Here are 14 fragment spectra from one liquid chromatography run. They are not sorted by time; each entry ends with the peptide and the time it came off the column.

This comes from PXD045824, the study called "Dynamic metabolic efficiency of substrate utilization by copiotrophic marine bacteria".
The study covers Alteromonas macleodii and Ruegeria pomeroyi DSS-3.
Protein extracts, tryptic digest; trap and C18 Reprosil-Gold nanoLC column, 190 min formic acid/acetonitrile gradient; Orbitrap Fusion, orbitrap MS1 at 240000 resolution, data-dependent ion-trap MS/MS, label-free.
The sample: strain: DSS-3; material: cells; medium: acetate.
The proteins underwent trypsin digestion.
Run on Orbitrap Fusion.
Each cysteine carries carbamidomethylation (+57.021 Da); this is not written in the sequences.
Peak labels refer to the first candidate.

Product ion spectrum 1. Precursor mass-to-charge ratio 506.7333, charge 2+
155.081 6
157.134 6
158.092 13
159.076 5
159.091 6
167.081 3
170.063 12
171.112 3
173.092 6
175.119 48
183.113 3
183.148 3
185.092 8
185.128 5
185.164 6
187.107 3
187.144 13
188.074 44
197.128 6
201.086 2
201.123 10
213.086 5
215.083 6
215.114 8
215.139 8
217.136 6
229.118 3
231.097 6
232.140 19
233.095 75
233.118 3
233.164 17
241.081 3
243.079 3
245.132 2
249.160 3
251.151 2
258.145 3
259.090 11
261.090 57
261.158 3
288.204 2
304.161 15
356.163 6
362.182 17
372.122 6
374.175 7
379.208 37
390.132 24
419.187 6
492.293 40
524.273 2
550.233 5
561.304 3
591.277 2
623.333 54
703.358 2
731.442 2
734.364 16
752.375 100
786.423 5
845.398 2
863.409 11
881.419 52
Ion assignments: 158.092 is y1-NH3, 175.119 is y1, 215.114 is y2-NH3, 217.136 is internal ML-CO, 231.097 is internal EE-CO, 232.140 is y2, 233.095 is a2, 233.164 is internal LF-CO, 241.081 is internal EE-H2O, 243.079 is b2-H2O, 245.132 is internal ML, 259.090 is internal EE, 261.090 is b2, 261.158 is internal LF, 356.163 is internal EML-H2O, 362.182 is y3-NH3, 372.122 is b3-H2O, 374.175 is internal EML, 379.208 is y3, 390.132 is b3, 492.293 is y4, 623.333 is y5, 734.364 is y6-H2O, 752.375 is y6, 863.409 is y7-H2O, 881.419 is y7
Match: MEEMLFGR
Match probability: 99%
Competing matches: none in contention
Eluted at 86.4 min

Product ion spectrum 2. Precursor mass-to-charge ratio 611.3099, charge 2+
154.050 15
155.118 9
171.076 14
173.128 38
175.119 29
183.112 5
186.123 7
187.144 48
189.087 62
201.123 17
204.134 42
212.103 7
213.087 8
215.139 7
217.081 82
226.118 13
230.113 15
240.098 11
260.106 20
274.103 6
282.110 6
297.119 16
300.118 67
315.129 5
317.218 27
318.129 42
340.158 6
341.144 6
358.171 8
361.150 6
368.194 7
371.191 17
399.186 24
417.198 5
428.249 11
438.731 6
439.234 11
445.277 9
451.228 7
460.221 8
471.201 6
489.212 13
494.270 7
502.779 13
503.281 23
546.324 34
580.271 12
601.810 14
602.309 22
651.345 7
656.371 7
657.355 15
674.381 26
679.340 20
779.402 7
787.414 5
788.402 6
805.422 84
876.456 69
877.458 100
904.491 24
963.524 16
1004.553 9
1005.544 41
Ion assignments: 173.128 is internal TV-CO, 183.112 is internal TV-H2O, 186.123 is y2-H2O, 189.087 is a2, 201.123 is internal TV, 204.134 is y2, 212.103 is internal QT-H2O, 217.081 is b2, 230.113 is internal QT, 260.106 is internal MQ, 300.118 is b3-H2O, 317.218 is y3, 318.129 is b3, 340.158 is internal QTQ-H2O, 358.171 is internal QTQ, 399.186 is b4-H2O, 417.198 is b4, 428.249 is y4-NH3, 445.277 is y4, 460.221 is internal TVMQ, 489.212 is internal MQTQ, 494.270 is y9-H2O++, 546.324 is y5, 602.309 is precursor-H2O++, 656.371 is y6-H2O, 657.355 is y6-NH3, 674.381 is y6, 787.414 is y7-H2O, 788.402 is y7-NH3, 805.422 is y7, 904.491 is y8, 1005.544 is y9
Match: SETVMQTQIGK
Match probability: 99%
Competing matches: none in contention
Apparently also in the isolation window: TIKPQYALER [z=2] - 175.119 is y1, 215.139 is b2, 651.345 is y5, 779.402 is y6, 876.456 is y7, 1004.553 is y8
Eluted at 57.1 min

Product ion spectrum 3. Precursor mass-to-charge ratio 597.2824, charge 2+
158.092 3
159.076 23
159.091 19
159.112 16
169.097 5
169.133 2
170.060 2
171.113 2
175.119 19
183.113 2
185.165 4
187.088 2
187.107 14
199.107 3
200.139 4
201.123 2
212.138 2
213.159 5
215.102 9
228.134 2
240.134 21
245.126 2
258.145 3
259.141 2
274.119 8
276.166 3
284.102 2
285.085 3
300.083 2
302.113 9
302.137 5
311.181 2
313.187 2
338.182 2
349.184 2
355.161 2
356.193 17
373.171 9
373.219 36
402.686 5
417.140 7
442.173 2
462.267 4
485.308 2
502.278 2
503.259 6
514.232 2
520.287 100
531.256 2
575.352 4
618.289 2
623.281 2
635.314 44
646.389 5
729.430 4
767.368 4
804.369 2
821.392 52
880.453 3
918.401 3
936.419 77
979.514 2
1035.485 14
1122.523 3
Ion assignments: 158.092 is y1-NH3, 159.076 is b2, 159.091 is immonium W, 159.112 is internal SV-CO, 169.097 is internal SV-H2O, 171.113 is internal PT-CO, 175.119 is y1, 187.107 is internal SV, 199.107 is internal PT, 215.102 is internal VD, 240.134 is b3-H2O, 245.126 is internal FP, 258.145 is b3, 259.141 is y2-NH3, 274.119 is internal DW-CO, 276.166 is y2, 302.113 is internal DW, 355.161 is b4-H2O, 356.193 is y3-NH3, 373.171 is b4, 373.219 is y3, 402.686 is y6-NH3++, 417.140 is internal DWD, 502.278 is y4-H2O, 503.259 is y4-NH3, 520.287 is y4, 618.289 is y5-NH3, 635.314 is y5, 804.369 is y6-NH3, 821.392 is y6, 918.401 is b8, 936.419 is y7, 1035.485 is y8, 1122.523 is y9
Match: ASVDWDFPTR
Match probability: 99%
Competing matches: none in contention
Eluted at 90.7 min

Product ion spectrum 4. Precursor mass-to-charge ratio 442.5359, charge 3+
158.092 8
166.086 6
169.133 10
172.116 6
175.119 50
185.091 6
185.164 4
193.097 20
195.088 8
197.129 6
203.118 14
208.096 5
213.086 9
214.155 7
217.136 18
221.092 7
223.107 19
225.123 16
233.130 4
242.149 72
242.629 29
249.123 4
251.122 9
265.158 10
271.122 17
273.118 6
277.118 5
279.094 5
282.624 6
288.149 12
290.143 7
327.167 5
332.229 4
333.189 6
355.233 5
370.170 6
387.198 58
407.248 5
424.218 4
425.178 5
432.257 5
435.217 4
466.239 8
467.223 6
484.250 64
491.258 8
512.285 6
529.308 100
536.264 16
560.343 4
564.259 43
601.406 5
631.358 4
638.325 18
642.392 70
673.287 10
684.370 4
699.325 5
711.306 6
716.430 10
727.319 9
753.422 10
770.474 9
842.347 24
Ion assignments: 158.092 is y1-NH3, 175.119 is y1, 242.629 is y4++, 271.122 is b2-NH3, 273.118 is y2-NH3, 288.149 is b2, 290.143 is y2, 370.170 is y3-NH3, 387.198 is y3, 435.217 is b3, 466.239 is y4-H2O, 467.223 is y4-NH3, 484.250 is y4, 536.264 is a4, 564.259 is b4, 699.325 is a5, 727.319 is b5, 842.347 is b6
Match: MRFEYDPPDR
Match probability: 99%
Competing matches: none in contention
Eluted at 67.8 min

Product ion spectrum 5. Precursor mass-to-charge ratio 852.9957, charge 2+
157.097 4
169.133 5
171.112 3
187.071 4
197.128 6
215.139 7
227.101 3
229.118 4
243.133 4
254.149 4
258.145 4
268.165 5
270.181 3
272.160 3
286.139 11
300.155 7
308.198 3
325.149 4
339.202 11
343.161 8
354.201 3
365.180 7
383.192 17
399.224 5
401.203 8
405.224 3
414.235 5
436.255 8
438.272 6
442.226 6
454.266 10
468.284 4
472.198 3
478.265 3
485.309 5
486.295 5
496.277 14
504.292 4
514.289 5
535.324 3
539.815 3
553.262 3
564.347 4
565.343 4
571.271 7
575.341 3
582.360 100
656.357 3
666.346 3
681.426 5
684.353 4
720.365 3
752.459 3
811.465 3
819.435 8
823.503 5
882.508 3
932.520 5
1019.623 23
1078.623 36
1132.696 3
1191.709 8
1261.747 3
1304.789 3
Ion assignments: 187.071 is b2, 268.165 is internal PVA, 272.160 is a3, 300.155 is b3, 383.192 is b4-H2O, 401.203 is b4, 405.224 is internal PVAH, 486.295 is a5, 496.277 is b5-H2O, 504.292 is internal PVAHV, 514.289 is b5, 539.815 is y10++, 575.341 is y5, 811.465 is y7, 823.503 is b8, 882.508 is y8, 1078.623 is y10, 1191.709 is y11, 1304.789 is y12
Match: EGLTIIPVAHVSEVLK
Match probability: 99%
Competing matches: none in contention
Eluted at 106.9 min

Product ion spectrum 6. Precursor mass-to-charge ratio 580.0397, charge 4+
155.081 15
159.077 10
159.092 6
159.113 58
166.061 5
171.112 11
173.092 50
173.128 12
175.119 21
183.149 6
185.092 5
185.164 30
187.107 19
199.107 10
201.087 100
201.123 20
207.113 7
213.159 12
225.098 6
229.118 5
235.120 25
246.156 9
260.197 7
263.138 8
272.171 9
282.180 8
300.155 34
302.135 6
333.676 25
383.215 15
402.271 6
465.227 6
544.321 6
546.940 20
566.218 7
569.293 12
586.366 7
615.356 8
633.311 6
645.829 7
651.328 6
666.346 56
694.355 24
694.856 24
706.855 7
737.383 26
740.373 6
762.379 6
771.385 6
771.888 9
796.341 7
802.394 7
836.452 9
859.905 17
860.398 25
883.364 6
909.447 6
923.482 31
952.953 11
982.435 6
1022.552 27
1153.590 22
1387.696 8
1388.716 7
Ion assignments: 159.092 is immonium W, 159.113 is internal SV-CO, 171.112 is internal VA, 173.092 is a2, 173.128 is internal LS-CO, 175.119 is y1, 185.164 is internal VL-CO, 187.107 is internal SV, 201.087 is b2, 201.123 is internal LS, 213.159 is internal VL, 229.118 is internal EV, 235.120 is internal PH, 246.156 is y2, 300.155 is b3, 302.135 is internal SVD, 333.676 is y5++, 383.215 is y3, 465.227 is internal PHMV, 569.293 is y4, 645.829 is y11++, 651.328 is internal PHMVSV, 666.346 is y5, 694.355 is y12++, 694.856 is y12++ M+1, 737.383 is y6, 802.394 is y14++, 836.452 is y7, 859.905 is y15++, 909.447 is y16++, 923.482 is y8, 952.953 is y17++, 1022.552 is y9, 1153.590 is y10, 1387.696 is y12
Match: AEVLSVDSEPHMVSVAPWHAR
Match probability: 99%
Competing matches: none in contention
Eluted at 92.0 min

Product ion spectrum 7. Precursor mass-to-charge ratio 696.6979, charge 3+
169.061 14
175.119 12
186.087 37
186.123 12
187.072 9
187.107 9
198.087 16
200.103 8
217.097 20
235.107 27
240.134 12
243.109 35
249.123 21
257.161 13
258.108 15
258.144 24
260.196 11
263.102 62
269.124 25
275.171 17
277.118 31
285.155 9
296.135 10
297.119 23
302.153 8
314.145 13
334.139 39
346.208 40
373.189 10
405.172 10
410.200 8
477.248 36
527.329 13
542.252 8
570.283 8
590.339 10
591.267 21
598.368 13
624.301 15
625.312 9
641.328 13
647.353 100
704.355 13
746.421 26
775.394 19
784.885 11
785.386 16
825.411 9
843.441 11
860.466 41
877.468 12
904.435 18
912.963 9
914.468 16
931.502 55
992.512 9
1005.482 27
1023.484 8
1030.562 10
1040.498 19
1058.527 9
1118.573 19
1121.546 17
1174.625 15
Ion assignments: 169.061 is b2-NH3, 186.087 is b2, 187.107 is internal SV, 200.103 is internal AQ, 243.109 is b3, 257.161 is y2-H2O, 258.144 is y2-NH3, 275.171 is y2, 285.155 is internal VAN, 296.135 is b4-H2O, 297.119 is b4-NH3, 302.153 is internal GLM, 314.145 is b4, 346.208 is y3, 373.189 is internal GLMA, 410.200 is b5-NH3, 477.248 is y4, 542.252 is b6, 624.301 is b7-NH3, 641.328 is b7, 647.353 is y6, 746.421 is y7, 825.411 is b9-H2O, 843.441 is y8-NH3, 860.466 is y8, 931.502 is y9, 1030.562 is y10, 1040.498 is b12-H2O, 1174.625 is y12
Match: ANGALDVTTAGSVANVGLMAQK
Match probability: 99%
Competing matches: none in contention
Eluted at 96.1 min

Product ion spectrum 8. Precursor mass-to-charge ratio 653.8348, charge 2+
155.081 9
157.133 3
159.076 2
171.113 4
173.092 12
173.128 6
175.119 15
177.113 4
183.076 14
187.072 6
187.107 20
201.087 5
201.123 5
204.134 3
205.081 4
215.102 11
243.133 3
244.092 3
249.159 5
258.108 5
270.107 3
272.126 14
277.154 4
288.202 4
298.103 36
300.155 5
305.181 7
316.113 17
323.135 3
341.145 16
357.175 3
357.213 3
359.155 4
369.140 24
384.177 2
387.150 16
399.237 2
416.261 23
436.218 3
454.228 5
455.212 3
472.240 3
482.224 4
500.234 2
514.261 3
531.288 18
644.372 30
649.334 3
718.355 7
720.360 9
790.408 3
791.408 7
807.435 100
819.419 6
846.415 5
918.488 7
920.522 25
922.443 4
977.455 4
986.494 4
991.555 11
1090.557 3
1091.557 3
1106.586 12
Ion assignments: 159.076 is internal AD-CO, 173.092 is a2, 175.119 is y1, 183.076 is b2-H2O, 187.072 is internal AD, 201.087 is b2, 244.092 is internal DQ, 249.159 is internal IY-CO, 258.108 is internal ADA, 277.154 is internal IY, 288.202 is y2, 298.103 is b3-H2O, 300.155 is internal DAI, 316.113 is b3, 357.175 is internal IDQ, 359.155 is a4, 369.140 is b4-H2O, 387.150 is b4, 399.237 is y3-NH3, 416.261 is y3, 472.240 is a5, 482.224 is b5-H2O, 500.234 is b5, 514.261 is y4-NH3, 531.288 is y4, 644.372 is y5, 790.408 is y6-NH3, 807.435 is y6, 920.522 is y7, 991.555 is y8, 1106.586 is y9
Match: EADAIYIDQIR
Match probability: 99%
Competing matches: none in contention
Eluted at 84.6 min

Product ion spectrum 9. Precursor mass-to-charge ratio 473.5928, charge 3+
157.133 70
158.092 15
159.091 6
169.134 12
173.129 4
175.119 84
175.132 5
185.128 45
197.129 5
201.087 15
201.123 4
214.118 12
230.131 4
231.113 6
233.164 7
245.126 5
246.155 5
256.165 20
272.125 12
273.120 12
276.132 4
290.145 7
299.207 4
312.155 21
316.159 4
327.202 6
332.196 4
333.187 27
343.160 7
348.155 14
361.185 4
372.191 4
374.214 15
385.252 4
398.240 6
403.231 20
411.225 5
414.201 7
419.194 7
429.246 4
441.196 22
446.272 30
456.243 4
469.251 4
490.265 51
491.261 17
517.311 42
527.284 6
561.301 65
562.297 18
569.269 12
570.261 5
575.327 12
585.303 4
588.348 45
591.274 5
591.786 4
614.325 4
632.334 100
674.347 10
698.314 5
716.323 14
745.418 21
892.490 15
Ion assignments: 157.133 is a2, 158.092 is y1-NH3, 173.129 is internal SI-CO, 175.119 is y1, 185.128 is b2, 201.087 is internal AE, 201.123 is internal SI, 214.118 is internal AAA, 256.165 is b3, 272.125 is internal AAE, 273.120 is y2-NH3, 290.145 is y2, 299.207 is a4, 327.202 is b4, 332.196 is internal FIA, 343.160 is internal AAAE, 348.155 is internal AEF, 398.240 is b5, 403.231 is y3, 419.194 is internal AAEF, 490.265 is y4, 527.284 is b6, 561.301 is y5, 614.325 is y6-H2O, 632.334 is y6, 674.347 is b7, 745.418 is y7, 892.490 is y8
Match: ALAAAEFIAASIDR
Match probability: 99%
Competing matches: none in contention
Apparently also in the isolation window: QFPVDEIAALASR [z=3] - 276.132 is b2, 333.187 is y3, 446.272 is y4, 517.311 is y5, 588.348 is y6, 716.323 is b6
Eluted at 121.2 min

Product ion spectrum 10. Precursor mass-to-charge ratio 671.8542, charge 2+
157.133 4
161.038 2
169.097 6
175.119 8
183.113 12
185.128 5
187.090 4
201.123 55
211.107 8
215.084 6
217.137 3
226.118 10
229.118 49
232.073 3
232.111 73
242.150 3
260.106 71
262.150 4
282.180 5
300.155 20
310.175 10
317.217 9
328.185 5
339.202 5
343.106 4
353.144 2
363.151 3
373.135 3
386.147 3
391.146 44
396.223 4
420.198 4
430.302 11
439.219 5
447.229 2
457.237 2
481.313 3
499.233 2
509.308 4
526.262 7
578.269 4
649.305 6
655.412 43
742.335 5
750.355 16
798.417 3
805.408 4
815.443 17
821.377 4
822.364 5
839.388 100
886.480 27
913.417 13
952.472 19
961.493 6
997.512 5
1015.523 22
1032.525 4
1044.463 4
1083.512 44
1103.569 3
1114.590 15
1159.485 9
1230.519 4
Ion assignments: 201.123 is a2, 211.107 is b2-H2O, 229.118 is b2, 310.175 is b3-H2O, 317.217 is y3, 328.185 is b3, 339.202 is internal PQL, 386.147 is internal CPQ, 396.223 is internal PQLG, 430.302 is y4, 439.219 is b4-H2O, 499.233 is internal CPQL, 509.308 is internal PQLGI, 655.412 is y6, 798.417 is y7-NH3, 815.443 is y7, 886.480 is y8, 997.512 is y9-H2O, 1015.523 is y9, 1083.512 is b10, 1114.590 is y10
Match: EVVEACPQLGIK
Match probability: 99%
Competing matches: none in contention
Apparently also in the isolation window: IADMYTAMNSAR [z=2] - 175.119 is y1, 185.128 is b2, 300.155 is b3, 447.229 is y4, 578.269 is y5, 649.305 is y6, 750.355 is y7, 913.417 is y8, 1044.463 is y9, 1159.485 is y10, 1230.519 is y11
Eluted at 75.4 min

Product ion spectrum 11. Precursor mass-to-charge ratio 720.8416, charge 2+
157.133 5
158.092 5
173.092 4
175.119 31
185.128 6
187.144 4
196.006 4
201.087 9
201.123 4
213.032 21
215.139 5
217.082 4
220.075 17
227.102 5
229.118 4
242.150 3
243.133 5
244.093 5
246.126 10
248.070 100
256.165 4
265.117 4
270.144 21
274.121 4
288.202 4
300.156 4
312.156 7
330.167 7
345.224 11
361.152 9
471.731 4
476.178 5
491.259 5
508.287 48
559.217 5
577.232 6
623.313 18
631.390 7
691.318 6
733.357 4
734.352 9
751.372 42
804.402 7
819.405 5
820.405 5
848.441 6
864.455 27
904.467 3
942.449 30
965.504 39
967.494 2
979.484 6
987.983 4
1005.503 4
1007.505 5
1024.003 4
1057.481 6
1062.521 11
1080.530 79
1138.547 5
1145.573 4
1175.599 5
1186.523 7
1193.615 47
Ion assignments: 158.092 is y1-NH3, 175.119 is y1, 187.144 is internal TI-CO, 201.123 is internal ID-CO, 215.139 is internal TI, 217.082 is internal DT, 220.075 is a2, 229.118 is internal ID, 242.150 is internal IQ, 244.093 is internal QD, 246.126 is internal CI-CO, 248.070 is b2, 274.121 is internal CI, 288.202 is y2, 312.156 is internal IDT-H2O, 330.167 is internal IDT, 345.224 is y3, 361.152 is b3, 476.178 is b4, 491.259 is y4-NH3, 508.287 is y4, 559.217 is b5-H2O, 577.232 is b5, 623.313 is y5, 733.357 is y6-H2O, 734.352 is y6-NH3, 751.372 is y6, 864.455 is y7, 965.504 is y8, 1062.521 is y9-H2O, 1080.530 is y9, 1175.599 is y10-H2O, 1193.615 is y10
Match: SCIDTIQDYGLR
Match probability: 99%
Competing matches: none in contention
Eluted at 85.9 min

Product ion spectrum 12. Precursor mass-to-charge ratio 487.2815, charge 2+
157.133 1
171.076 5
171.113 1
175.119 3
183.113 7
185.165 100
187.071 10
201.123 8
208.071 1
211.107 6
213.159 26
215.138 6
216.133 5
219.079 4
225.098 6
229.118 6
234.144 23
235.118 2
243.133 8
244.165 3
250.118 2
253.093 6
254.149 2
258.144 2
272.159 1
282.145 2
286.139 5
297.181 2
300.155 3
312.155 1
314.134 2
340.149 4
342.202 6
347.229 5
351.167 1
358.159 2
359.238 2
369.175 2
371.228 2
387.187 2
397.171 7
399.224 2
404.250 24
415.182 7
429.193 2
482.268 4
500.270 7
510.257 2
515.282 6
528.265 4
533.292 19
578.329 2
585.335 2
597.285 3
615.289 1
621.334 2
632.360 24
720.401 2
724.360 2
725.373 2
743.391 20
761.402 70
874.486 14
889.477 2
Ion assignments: 171.113 is internal GL, 183.113 is internal LS-H2O, 185.165 is a2, 187.071 is internal EG, 201.123 is internal LS, 211.107 is internal EV-H2O, 213.159 is b2, 215.138 is internal IE-CO, 216.133 is y2-H2O, 229.118 is internal EV, 234.144 is y2, 243.133 is internal IE, 258.144 is y5-H2O++, 282.145 is internal EGL-H2O, 286.139 is internal VEG, 300.155 is internal EGL, 340.149 is internal EVE-H2O, 342.202 is b3, 347.229 is y3, 358.159 is internal EVE, 387.187 is internal EGLS, 399.224 is internal VEGL, 404.250 is y4, 415.182 is internal EVEG, 515.282 is y5-H2O, 533.292 is y5, 632.360 is y6, 743.391 is y7-H2O, 761.402 is y7, 874.486 is y8
Match: VIEVEGLSK
Match probability: 99%
Competing matches: none in contention
Eluted at 67.1 min

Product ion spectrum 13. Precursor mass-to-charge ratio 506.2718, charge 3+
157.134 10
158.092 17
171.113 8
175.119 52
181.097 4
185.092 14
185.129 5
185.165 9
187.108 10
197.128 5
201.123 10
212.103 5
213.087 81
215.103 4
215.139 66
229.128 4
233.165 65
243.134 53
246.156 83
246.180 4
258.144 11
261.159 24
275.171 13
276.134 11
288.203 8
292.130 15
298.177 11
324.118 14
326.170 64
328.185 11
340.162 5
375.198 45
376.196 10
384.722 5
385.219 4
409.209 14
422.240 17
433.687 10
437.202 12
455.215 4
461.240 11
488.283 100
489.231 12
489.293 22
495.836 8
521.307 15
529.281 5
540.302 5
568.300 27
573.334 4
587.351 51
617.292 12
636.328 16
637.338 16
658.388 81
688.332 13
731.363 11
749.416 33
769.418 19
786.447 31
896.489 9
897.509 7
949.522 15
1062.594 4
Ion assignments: 158.092 is y1-NH3, 171.113 is internal AV, 175.119 is y1, 185.092 is internal PD-CO, 213.087 is internal PD, 215.139 is a2, 229.128 is y2-NH3, 243.134 is b2, 246.156 is y2, 292.130 is internal YQ, 326.170 is internal PDL, 375.198 is y3, 384.722 is y7-H2O++, 437.202 is b4-H2O, 455.215 is b4, 488.283 is y4, 489.231 is internal PDLY, 540.302 is a5, 568.300 is b5, 587.351 is y5, 617.292 is internal PDLYQ, 658.388 is y6, 688.332 is internal PDLYQA, 731.363 is b6, 769.418 is y7-NH3, 786.447 is y7, 1062.594 is y9
Match: IEPDLYQAVLEAR
Match probability: 99%
Competing matches: none in contention
Apparently also in the isolation window: LFIDVFQK [z=2] - 261.159 is b2, 275.171 is y2, 422.240 is y3, 521.307 is y4, 749.416 is y6, 896.489 is y7
Eluted at 110.1 min

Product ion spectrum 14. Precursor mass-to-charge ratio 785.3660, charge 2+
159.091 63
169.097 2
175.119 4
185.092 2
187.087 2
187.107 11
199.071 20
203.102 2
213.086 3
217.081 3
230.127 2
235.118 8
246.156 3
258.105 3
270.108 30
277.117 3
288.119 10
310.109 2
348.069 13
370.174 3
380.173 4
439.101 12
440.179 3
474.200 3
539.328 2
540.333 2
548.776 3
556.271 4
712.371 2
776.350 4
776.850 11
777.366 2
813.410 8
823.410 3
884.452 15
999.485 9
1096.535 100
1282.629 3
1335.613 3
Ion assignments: 159.091 is immonium W, 169.097 is y2-H2O, 185.092 is internal SP, 187.107 is y2, 199.071 is b2-H2O, 213.086 is internal PD, 217.081 is b2, 270.108 is b3-H2O, 288.119 is b3, 370.174 is internal PGQS, 474.200 is b4, 548.776 is y11++, 556.271 is y6, 712.371 is y7, 776.350 is precursor-H2O++, 776.850 is precursor-NH3++, 813.410 is y8, 884.452 is y9, 999.485 is y10, 1096.535 is y11, 1282.629 is y12
Match: DTAWPDATRPGQSPA
Match probability: 99%
Competing matches: none in contention
Eluted at 68.5 min